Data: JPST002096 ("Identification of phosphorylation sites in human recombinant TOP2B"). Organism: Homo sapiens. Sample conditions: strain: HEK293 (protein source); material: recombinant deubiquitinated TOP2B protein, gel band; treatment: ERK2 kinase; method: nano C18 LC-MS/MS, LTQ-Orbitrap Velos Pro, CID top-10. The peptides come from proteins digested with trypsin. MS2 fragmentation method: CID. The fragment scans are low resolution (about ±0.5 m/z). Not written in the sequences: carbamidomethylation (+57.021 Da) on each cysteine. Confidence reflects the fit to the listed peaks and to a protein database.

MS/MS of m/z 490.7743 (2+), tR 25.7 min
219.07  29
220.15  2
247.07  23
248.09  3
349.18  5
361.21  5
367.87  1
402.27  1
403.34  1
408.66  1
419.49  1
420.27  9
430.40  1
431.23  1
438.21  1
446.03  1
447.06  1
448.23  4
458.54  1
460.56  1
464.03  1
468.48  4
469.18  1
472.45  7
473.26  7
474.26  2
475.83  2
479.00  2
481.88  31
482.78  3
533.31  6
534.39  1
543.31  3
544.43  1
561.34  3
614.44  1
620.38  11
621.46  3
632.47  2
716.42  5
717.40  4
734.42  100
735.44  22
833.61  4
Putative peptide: FVNSIATTK, probability 0.99
Mods: none | Elemental formula: C44H73N11O14 | Intensity explained: 79% | Bond coverage: 6 of 8 | Protein: DNA topoisomerase 2-beta (TOP2B, Q02880) | Location: 334-342 | Observed mass: 979.534 Da | Order not shown by the fragments: T7-K9
What each peak is:
219.07 a2
247.07 b2
349.18 y3
361.21 b3
420.27 y4
448.23 b4
481.88 precursor-H2O^2+
543.31 b5-H2O
544.43 b5-H2O isotope
561.34 b5
620.38 y6
621.46 y6 isotope
734.42 y7
735.44 y7 isotope
833.61 y8